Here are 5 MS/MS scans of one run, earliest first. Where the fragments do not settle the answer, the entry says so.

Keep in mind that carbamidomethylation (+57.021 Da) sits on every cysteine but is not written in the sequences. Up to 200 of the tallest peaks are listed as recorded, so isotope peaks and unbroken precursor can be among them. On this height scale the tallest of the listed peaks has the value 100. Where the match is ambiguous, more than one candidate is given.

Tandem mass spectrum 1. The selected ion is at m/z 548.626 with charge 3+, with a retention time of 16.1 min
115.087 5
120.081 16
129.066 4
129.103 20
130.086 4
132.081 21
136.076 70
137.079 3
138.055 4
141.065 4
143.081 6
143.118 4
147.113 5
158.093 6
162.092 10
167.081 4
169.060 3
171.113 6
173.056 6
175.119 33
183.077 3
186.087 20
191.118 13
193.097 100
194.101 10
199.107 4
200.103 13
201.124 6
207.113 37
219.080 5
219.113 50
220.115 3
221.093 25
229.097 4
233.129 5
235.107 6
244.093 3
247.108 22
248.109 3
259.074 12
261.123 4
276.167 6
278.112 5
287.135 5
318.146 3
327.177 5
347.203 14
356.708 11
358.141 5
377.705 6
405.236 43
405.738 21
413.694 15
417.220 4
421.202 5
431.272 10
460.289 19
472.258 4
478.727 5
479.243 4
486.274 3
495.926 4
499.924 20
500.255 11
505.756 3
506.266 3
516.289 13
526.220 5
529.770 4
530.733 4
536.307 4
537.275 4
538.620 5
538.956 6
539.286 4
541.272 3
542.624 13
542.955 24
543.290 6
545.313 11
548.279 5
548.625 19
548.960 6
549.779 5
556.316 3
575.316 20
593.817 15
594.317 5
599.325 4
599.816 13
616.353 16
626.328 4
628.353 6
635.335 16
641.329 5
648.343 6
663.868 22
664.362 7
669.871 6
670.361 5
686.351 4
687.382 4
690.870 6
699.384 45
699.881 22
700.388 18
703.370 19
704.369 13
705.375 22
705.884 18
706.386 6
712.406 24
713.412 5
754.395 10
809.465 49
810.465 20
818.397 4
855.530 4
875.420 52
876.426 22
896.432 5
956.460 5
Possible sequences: unassigned
Precursor neutral mass: 1642.856 Da

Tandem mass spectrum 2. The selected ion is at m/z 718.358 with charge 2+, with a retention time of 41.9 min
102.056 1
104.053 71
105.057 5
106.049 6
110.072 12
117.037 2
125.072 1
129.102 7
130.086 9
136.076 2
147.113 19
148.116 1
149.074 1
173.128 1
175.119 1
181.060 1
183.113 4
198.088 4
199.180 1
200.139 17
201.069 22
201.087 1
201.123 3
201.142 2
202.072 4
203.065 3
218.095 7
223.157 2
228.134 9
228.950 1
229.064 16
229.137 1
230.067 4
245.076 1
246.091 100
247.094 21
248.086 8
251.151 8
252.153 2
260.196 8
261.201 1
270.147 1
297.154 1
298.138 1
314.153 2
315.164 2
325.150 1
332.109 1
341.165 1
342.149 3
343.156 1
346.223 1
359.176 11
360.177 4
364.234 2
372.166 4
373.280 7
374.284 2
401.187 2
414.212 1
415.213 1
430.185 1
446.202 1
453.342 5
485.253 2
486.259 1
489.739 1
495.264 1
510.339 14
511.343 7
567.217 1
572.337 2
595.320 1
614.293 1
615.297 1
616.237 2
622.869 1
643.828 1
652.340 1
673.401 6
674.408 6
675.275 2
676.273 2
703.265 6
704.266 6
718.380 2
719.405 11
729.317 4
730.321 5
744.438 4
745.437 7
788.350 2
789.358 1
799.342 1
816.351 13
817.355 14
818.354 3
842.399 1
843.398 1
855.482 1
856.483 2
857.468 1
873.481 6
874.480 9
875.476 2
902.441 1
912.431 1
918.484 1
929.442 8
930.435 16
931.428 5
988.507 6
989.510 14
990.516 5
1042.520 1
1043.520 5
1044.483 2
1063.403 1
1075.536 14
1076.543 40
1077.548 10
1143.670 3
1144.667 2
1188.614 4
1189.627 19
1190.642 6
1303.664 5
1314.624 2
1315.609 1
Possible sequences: unassigned
Precursor neutral mass: 1434.701 Da
Seems to contain ions of: MNLSDEAYHLIK [z=2] - y1 147.11, b2 246.09, y2 260.20, b3 359.18, y3 373.28, y4 510.34, y5 673.40, y6 744.44, y7 873.48, y8 988.51, y9 1075.54

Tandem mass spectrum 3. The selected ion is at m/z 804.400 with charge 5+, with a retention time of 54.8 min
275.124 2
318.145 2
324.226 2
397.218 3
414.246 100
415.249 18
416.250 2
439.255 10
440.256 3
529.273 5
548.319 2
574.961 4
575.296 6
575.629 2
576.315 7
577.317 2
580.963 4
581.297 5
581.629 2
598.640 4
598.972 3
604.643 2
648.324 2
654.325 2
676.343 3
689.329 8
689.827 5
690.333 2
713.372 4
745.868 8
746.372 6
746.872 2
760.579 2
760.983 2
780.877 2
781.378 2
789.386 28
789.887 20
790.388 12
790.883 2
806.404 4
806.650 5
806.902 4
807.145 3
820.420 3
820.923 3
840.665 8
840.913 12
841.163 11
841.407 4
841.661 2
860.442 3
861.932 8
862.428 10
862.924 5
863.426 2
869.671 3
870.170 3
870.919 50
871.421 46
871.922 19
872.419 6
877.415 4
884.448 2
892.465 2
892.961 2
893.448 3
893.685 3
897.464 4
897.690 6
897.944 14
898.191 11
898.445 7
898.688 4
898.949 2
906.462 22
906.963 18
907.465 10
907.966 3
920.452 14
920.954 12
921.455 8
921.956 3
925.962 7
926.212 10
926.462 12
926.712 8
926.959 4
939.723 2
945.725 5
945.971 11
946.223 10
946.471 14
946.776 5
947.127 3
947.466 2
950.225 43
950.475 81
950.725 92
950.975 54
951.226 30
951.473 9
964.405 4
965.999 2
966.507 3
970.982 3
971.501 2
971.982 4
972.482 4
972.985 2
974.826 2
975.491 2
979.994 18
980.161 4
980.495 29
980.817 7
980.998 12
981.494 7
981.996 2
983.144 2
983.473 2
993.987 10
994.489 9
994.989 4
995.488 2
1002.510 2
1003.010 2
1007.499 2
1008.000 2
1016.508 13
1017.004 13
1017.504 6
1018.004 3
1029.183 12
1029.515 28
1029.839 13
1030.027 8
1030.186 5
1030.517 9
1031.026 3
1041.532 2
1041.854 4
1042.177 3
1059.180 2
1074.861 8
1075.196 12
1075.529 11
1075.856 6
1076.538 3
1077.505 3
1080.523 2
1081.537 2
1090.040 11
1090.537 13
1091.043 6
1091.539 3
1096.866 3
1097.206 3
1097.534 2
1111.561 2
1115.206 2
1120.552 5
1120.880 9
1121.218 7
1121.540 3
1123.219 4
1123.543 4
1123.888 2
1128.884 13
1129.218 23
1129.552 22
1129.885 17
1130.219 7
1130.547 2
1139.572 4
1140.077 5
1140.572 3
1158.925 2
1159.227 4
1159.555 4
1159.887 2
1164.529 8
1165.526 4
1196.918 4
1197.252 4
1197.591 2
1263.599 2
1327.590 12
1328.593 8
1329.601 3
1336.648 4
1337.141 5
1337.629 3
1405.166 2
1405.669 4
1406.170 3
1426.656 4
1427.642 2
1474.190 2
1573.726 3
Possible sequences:
1. GYPLLDHHFTPRPGAAETAFVYSISRQESNFDPAAR (confidence 90%)
Calculated monoisotopic mass: 4016.9558 Da | Protein: Soluble lytic murein transglycosylase SdpA (sdpA, A0A0H3C7P1) | Precursor neutral mass: 4016.964 Da | Order taken from the database: G1-P3, L4-D6, P11-T18, S25-E28, S29-N30, P33-R36
Peaks accounted for:
318.15  b3
324.23  internal-PLL
397.22  y4-NH3
414.25  y4
415.25  y4 isotope
416.25  y4 2nd isotope
439.26  internal-PLLD
440.26  internal-PLLD isotope
529.27  y5
576.32  internal-PLLDH
577.32  internal-PLLDH isotope
654.33  b18 3+
676.34  y6
689.33  y12 2+
689.83  y12 2+ isotope
690.33  y12 2+ 2nd isotope
713.37  internal-PLLDHH
745.87  y13 2+
746.37  y13 2+ isotope
746.87  y13 2+ 2nd isotope
780.88  y14-NH3 2+
781.38  y14-NH3 2+ isotope
789.39  y14 2+
789.89  y14 2+ isotope
790.39  y14 2+ 2nd isotope
790.88  y14 2+ 3rd isotope
870.92  y15 2+
871.42  y15 2+ isotope
871.92  y15 2+ 2nd isotope
872.42  y15 2+ 3rd isotope
877.42  y8
920.45  y16 2+
920.95  y16 2+ isotope
921.46  y16 2+ 2nd isotope
921.96  y16 2+ 3rd isotope
946.47  y26 3+
971.98  b18-H2O 2+
972.48  b18-H2O 2+ isotope
972.99  b18-H2O 2+ 2nd isotope
980.16  y27 3+
993.99  y17 2+
994.49  y17 2+ isotope
994.99  y17 2+ 2nd isotope
995.49  y17 2+ 3rd isotope
1007.50  b19-H2O 2+
1008.00  b19-H2O 2+ isotope
1016.51  b19 2+
1017.00  b19 2+ isotope
1017.50  b19 2+ 2nd isotope
1018.00  b19 2+ 3rd isotope
1029.18  y28 3+
1029.52  y18 2+
1074.86  y29 3+
1075.20  y29 3+ isotope
1075.53  y29 3+ 2nd isotope
1075.86  y29 3+ 3rd isotope
1080.52  b9
1090.04  b20 2+
1090.54  b20 2+ isotope
1091.04  b20 2+ 2nd isotope
1091.54  b20 2+ 3rd isotope
1120.55  y30 3+
1120.88  y30 3+ isotope
1121.22  y30 3+ 2nd isotope
1139.57  b21 2+
1140.08  b21 2+ isotope
1140.57  b21 2+ 2nd isotope

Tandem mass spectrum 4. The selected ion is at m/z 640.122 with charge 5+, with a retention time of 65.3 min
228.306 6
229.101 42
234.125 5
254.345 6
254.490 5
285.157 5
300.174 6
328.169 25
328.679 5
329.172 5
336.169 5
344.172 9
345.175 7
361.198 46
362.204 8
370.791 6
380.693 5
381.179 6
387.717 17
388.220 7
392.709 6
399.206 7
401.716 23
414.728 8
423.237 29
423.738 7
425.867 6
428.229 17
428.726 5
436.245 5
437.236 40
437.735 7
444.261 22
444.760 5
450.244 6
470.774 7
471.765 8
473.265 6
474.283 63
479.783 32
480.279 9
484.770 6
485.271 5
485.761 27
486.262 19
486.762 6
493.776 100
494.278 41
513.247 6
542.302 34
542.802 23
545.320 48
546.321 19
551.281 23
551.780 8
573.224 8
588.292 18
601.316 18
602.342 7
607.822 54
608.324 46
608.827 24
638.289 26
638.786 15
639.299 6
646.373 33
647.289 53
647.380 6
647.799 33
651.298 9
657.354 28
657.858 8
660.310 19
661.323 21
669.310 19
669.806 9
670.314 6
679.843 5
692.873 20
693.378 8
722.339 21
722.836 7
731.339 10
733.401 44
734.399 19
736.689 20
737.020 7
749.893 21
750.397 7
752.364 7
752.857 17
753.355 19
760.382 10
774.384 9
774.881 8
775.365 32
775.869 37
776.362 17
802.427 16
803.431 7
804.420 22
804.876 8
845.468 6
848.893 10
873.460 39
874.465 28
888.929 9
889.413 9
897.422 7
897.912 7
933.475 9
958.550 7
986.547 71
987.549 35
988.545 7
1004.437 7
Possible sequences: not identified
Precursor neutral mass: 3195.574 Da

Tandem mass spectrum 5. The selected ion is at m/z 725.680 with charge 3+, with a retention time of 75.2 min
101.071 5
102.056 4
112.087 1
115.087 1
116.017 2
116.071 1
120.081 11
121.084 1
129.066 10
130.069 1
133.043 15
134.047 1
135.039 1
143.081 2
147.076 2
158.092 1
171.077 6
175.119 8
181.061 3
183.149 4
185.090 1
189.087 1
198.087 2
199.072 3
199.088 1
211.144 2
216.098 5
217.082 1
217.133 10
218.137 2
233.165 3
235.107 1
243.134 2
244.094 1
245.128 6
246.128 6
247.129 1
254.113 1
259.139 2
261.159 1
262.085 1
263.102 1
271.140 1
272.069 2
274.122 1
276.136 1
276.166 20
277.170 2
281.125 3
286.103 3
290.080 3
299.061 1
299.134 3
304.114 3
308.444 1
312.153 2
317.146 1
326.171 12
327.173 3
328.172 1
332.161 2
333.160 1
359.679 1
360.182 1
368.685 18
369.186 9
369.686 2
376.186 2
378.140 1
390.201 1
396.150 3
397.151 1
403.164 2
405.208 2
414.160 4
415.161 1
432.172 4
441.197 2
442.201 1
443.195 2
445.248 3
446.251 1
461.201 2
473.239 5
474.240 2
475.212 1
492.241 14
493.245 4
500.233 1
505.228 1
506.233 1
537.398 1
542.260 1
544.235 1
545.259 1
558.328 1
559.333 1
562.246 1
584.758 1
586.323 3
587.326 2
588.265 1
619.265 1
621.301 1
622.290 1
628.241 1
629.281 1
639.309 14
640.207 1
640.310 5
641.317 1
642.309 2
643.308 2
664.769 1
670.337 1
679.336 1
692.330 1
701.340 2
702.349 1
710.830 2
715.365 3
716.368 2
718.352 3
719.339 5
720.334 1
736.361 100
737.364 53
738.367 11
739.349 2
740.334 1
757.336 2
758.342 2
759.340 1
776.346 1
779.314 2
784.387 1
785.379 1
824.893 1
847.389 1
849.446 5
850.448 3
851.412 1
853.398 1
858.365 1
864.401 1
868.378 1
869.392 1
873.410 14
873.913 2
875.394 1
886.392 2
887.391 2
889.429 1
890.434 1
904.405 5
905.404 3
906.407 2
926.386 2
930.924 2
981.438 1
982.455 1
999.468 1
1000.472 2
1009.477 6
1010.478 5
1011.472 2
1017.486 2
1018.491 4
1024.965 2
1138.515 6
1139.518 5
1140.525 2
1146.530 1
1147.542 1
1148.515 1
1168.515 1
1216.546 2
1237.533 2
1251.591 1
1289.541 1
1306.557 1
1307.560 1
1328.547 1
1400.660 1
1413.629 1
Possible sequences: no confident match
Precursor neutral mass: 2174.018 Da

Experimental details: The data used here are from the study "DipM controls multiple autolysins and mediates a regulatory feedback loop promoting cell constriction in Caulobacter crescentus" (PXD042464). The sample was sourced from Caulobacter vibrioides. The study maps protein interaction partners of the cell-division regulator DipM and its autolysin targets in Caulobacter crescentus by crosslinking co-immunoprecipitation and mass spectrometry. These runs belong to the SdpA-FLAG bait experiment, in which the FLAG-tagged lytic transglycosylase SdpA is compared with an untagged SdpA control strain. Recorded for this sample: strain: NA1000 derivative; material: cells; extract: anti-FLAG co-immunoprecipitation after formaldehyde crosslinking. The protease here was trypsin. Setup: Q Exactive Plus, HCD.